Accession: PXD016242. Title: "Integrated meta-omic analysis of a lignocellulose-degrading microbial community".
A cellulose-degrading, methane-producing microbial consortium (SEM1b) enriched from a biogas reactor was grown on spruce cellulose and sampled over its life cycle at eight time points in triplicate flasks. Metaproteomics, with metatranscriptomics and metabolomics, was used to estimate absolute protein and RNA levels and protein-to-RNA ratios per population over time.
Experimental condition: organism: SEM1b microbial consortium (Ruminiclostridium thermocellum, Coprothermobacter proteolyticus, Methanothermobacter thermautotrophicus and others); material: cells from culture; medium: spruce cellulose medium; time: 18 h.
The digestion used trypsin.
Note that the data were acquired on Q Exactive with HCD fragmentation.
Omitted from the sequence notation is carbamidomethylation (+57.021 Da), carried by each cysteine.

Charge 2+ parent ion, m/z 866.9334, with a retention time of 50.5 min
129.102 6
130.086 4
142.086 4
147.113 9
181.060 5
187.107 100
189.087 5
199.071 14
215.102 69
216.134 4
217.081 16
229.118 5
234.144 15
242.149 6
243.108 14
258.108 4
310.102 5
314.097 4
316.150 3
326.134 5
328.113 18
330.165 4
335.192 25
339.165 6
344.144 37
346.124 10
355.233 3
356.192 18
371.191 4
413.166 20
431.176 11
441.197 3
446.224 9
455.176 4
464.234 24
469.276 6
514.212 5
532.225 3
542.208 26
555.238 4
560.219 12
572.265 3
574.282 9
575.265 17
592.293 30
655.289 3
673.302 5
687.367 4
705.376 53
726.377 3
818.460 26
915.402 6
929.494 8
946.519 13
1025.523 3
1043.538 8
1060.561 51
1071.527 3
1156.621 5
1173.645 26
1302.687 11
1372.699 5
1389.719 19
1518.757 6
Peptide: DVESQ[Deamidated]INQILQETSK (prob. 99%)
Mods: deamidation on Q5 | Calculated mass: 1731.8527 Da | Error: -0.2 ppm | Matched intensity: 94% | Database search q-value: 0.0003 | Order taken from the database: D1-V2
Assigned peaks: 129.102 y1-18 | 130.086 y1-17 | 147.113 y1 | 187.107 a2 | 189.087 TS internal | 199.071 ES-18 internal | 215.102 b2 | 216.134 y2-18 | 217.081 ES internal | 229.118 VE internal | 234.144 y2 | 242.149 QI internal | 243.108 NQ internal | 258.108 QE internal | 316.150 a3 | 326.134 b3-18 | 328.113 ESQ[Deamidated]-18 internal | 330.165 SQ[Deamidated]I internal | 335.192 y3 | 344.144 b3 | 346.124 ESQ[Deamidated] internal | 355.233 QIL internal | 356.192 INQ internal | 371.191 LQE internal | 413.166 b4-18 | 431.176 b4 | 446.224 y4-18 | 464.234 y4 | 469.276 INQI internal | 532.225 a5 | 542.208 b5-18 | 560.219 b5 | 574.282 y5-18 | 575.265 y5-17 | 592.293 y5 | 655.289 b6-18 | 673.302 b6 | 687.367 y6-18 | 705.376 y6 | 818.460 y7 | 915.402 b8 | 929.494 y8-17 | 946.519 y8 | 1043.538 y9-17 | 1060.561 y9 | 1156.621 y10-17 | 1173.645 y10 | 1302.687 y11 | 1372.699 y12-17 | 1389.719 y12 | 1518.757 y13